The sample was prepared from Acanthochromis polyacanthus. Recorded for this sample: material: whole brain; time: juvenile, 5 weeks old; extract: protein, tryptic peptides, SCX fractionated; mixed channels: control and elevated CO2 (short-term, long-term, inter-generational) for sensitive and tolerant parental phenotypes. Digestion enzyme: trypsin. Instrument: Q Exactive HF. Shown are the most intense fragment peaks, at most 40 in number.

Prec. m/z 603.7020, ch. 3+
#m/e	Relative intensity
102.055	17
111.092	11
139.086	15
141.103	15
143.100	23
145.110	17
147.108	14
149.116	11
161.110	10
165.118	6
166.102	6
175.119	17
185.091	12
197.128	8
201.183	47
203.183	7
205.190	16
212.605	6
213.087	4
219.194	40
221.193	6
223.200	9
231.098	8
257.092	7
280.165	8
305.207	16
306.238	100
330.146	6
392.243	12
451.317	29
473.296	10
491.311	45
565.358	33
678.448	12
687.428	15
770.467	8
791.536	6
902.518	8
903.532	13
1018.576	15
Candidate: [+304.2054]-SVPVTTELLNK[+304.2054] 99%
Modified residues: an iTRAQ 8-plex tag on the N-terminus and an iTRAQ 8-plex tag on K11
Backbone bonds with an ion: 7 of 10
From protein: Cytoplasmic dynein 1 heavy chain 1 (A0A3Q1GM75)
Protein positions: 1985-1995
Species: Acanthochromis polyacanthus
Measured neutral mass: 1808.084 Da
Annotated peaks:
| m/z | ion |
|---|---|
| 451.317 | y1 |
| 565.358 | y2 |
| 678.448 | y3 |
| 791.536 | y4 |
| 392.243 | b1 |
| 491.311 | b2 |
| 687.428 | b4 |
| 1018.576 | b7 |
| 903.532 | y5-NH3 |
| 473.296 | b2-H2O |
| 770.467 | b5-H2O |
| 102.055 | imm. E |